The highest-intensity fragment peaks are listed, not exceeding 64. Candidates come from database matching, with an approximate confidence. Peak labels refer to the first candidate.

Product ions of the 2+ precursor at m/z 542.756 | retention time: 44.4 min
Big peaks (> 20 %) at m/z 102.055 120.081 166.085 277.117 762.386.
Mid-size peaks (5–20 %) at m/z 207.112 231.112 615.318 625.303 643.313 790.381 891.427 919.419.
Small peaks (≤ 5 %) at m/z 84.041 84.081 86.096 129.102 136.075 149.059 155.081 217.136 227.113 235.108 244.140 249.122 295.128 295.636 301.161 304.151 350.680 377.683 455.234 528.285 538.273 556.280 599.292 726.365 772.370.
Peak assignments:
- imm. E, 102.06
- imm. F, 120.08
- int. GP, 155.08
- y1, 166.09
- int. SF-CO, 207.11
- b2-NH3, 227.11
- int. SF, 235.11
- b2, 244.14
- y2-H2O, 277.12
- y2, 295.13
- b3, 301.16
- b5, 455.23
- a6, 528.29
- b6-H2O, 538.27
- b6, 556.28
- a7, 615.32
- b7-H2O, 625.30
- b7, 643.31
- a8, 762.39
- b8-H2O, 772.37
- b8, 790.38
- a9, 891.43
- b9, 919.42
Proposed sequence: SRGPGTSFEF
Chance of being right: 99%
Mods: none; Chemical formula: C48H69N13O16; Monoisotopic mass: 1083.4985 Da; Explained intensity: 90%; Cleavages seen: 7 of 9; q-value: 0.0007; Protein: Parkinson disease protein 7 (PARK7, Q99497); Residues: 155-164; Precursor neutral mass: 1083.497 Da; Residues the ladder does not order: S1-R2, P4-G5

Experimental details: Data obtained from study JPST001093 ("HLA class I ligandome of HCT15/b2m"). The origin of the sample is Homo sapiens. The spectra come from peptides that were not subjected to protease digestion. The instrument used was Q Exactive.